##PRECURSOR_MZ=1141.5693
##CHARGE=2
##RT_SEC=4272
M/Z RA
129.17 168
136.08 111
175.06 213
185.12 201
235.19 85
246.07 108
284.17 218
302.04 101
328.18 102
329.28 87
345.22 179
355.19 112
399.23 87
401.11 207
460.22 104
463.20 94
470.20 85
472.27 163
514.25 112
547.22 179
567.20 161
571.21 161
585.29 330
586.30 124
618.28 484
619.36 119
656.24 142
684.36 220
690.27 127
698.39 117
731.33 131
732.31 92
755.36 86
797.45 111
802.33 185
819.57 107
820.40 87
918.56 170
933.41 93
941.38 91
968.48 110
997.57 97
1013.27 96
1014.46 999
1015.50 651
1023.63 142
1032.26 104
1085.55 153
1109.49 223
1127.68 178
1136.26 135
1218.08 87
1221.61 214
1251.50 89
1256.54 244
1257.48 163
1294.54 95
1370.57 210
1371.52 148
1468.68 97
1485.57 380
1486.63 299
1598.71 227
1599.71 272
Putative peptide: LAVADDVIDNNGAPDAIASDVAR (confidence 99%)
Mods: none; Formula: C95H156N28O37; Precursor mass error: +2.4 ppm; Bond coverage: 19 of 22; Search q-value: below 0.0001
Fragment annotation:
ion	m/z
y1	175.06
b2	185.12
y2	246.07
b3	284.17
y3-17	328.18
y3	345.22
b4	355.19
y4	460.22
b5	470.20
y5	547.22
b6-18	567.20
b6	585.29
b6 isotope	586.30
y6	618.28
y6 isotope	619.36
a7	656.24
b7	684.36
y7	731.33
b8	797.45
y8	802.33
y10	1014.46
y10 isotope	1015.50
y11	1085.55
b13-17	1251.50
y13	1256.54
y13 isotope	1257.48
y14	1370.57
y14 isotope	1371.52
y15	1485.57
y15 isotope	1486.63
y16	1598.71
y16 isotope	1599.71

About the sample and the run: Proteins were proteolysed with trypsin. For these measurements the instrument was Orbitrap Fusion and fragmentation was done by HCD. Low-resolution MS/MS; allow 0.5 m/z on fragment masses.